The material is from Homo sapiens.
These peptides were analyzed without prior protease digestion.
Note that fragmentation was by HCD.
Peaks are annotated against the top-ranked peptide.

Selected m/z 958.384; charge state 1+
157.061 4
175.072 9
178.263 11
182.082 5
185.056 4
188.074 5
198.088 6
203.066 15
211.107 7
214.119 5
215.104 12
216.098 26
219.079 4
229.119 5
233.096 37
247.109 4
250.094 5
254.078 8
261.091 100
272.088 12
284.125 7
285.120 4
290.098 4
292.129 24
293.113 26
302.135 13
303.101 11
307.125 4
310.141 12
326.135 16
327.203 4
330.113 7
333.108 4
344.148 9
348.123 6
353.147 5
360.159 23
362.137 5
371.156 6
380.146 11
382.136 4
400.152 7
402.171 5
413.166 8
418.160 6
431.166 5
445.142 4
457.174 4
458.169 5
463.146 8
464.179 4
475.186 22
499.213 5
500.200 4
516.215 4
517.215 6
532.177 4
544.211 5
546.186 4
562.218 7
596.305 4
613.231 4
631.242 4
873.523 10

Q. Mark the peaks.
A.
m/z 182.082: y1 +Y
m/z 310.141: y2 +Q
m/z 261.091: b2 +ME
m/z 360.159: b3 +V
m/z 475.186: b4 +D
m/z 562.218: b5 +S
m/z 292.129: y2-18
m/z 457.174: b4-18
m/z 544.211: b5-18
m/z 631.242: b6-18
m/z 233.096: a2
m/z 272.088: int. DSS-18
m/z 284.125: int. VDS-18
m/z 290.098: int. DSS
m/z 302.135: int. VDS
m/z 326.135: int. EVD-18
m/z 344.148: int. EVD
m/z 418.160: int. DSSQ

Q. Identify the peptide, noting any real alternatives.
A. MEVDSSQY (confident, 99%)

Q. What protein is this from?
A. Serine/threonine-protein kinase Nek9 (NEK9, Q8TD19), residues 270 to 277.

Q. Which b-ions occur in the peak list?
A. b2, b3, b4 and b5.